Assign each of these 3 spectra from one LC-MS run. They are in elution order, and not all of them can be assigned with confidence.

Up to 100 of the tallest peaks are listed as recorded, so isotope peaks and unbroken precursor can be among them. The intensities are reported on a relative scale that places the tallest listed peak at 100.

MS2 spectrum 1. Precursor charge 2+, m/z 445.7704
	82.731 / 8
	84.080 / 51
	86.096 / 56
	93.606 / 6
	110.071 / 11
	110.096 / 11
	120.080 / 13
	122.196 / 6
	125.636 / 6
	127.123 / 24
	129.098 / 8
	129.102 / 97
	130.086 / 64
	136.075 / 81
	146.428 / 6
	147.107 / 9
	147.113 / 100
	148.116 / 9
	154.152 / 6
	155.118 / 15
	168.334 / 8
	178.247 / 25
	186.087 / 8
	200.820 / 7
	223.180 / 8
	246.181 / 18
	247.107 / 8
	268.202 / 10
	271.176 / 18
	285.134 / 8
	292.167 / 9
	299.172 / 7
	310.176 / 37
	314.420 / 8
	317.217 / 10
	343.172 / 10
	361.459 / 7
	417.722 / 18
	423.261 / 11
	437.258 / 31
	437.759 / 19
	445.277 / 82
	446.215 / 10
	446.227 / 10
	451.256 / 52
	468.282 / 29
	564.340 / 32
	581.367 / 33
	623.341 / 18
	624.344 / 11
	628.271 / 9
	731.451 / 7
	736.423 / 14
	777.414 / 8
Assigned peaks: nothing assigned
Leading candidate: no peptide assigned

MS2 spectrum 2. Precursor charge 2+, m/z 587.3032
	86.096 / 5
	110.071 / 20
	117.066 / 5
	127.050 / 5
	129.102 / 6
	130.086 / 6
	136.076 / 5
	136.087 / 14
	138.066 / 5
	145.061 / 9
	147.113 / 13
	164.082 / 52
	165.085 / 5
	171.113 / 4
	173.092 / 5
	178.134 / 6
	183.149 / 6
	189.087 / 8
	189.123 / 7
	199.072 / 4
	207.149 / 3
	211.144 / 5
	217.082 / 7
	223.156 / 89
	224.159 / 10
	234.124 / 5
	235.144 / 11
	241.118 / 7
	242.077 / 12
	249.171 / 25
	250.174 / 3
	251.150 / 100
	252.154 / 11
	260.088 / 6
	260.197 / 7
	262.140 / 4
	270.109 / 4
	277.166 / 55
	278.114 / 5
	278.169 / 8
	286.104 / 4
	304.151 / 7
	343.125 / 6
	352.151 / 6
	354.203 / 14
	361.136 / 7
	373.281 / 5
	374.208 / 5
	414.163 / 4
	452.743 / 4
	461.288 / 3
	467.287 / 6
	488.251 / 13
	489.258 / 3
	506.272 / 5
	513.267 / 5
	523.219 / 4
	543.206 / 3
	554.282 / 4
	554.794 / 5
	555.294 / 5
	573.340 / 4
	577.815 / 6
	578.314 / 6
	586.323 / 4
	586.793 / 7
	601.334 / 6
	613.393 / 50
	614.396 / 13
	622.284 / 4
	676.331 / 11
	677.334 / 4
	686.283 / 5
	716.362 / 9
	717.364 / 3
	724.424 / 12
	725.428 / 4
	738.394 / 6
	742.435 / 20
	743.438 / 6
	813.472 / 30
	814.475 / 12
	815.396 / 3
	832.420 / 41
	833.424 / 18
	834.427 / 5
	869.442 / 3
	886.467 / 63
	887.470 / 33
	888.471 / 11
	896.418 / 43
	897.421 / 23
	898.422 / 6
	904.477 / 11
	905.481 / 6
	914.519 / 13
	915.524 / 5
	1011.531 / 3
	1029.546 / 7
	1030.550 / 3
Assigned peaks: nothing assigned
Leading candidate: unknown

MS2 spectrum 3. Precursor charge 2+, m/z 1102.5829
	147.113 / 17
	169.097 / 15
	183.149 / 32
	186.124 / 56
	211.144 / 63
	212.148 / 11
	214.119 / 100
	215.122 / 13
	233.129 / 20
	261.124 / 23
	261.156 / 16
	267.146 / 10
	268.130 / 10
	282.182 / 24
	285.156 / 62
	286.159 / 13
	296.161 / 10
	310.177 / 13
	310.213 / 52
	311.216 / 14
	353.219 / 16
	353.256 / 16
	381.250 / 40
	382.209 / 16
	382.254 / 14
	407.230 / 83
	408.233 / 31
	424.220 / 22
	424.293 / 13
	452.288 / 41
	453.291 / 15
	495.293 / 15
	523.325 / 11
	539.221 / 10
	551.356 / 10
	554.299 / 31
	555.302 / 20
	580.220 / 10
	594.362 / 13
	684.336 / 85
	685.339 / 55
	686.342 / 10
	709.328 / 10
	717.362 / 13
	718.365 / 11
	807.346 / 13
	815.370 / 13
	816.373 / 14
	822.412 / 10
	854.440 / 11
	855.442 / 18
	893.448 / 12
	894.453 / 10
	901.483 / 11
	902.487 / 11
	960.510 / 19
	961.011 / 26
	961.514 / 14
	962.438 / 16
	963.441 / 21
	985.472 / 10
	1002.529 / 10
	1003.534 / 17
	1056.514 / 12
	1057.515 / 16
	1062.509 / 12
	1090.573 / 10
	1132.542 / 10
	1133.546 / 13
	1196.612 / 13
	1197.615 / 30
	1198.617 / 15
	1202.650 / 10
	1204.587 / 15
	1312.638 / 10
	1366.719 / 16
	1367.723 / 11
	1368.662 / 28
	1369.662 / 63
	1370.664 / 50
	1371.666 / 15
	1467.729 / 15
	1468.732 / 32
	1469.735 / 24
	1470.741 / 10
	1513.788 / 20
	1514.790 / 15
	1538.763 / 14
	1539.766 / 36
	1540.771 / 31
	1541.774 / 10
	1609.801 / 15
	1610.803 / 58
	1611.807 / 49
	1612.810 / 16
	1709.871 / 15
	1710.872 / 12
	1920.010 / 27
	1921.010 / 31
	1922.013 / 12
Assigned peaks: nothing assigned
Leading candidate: unassigned
Several fragments fit a peptide of similar m/z: NVAPLVAAVGDGHTALYFPYK, 2+, precursor 1102.08. Ions: y1 147.113, b2 214.119, b3 285.156, y2 310.177, b4 382.209, y3 407.230, b5 495.293, y4 554.299, b6 594.362, y5 717.362, y7 901.483, y8 1002.529, y10 1196.612, y12 1368.662, y13 1467.729, y14 1538.763, y15 1609.801

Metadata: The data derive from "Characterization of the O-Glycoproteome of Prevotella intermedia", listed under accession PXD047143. Taxon: Prevotella intermedia ATCC 25611 = DSM 20706. Sample conditions: strain: ATCC 25611. The digest was prepared with trypsin. Instrument: Orbitrap Fusion Lumos.